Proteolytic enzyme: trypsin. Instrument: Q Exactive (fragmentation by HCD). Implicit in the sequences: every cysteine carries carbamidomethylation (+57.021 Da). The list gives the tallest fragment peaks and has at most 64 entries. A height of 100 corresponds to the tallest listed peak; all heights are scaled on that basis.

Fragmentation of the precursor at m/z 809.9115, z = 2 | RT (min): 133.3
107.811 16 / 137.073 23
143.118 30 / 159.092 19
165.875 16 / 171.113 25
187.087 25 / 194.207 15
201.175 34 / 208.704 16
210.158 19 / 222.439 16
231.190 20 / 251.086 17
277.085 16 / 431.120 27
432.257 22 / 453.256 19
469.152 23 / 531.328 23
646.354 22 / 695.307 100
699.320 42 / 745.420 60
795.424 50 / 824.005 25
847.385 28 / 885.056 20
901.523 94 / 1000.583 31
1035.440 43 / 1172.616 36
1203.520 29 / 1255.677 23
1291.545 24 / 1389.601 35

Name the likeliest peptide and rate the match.
GLEM(ox)GDVGVVDVSAVR
Confidence: near certain
Other candidates: none close

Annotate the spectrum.
  143.118 a2+
  171.113 b2+
  432.257 y4+
  531.328 y5+
  646.354 y6+
  745.420 y7+
  901.523 y9+
  1000.583 y10+
  1172.616 y12+

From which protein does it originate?
peptidylprolyl isomerase (LOC112288710, A0A7I4A568), residues 289 to 304.

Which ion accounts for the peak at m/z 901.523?
The ion y9+ accounts for m/z 901.523: the last 9 residues (GVVDVSAVR), charge 1+.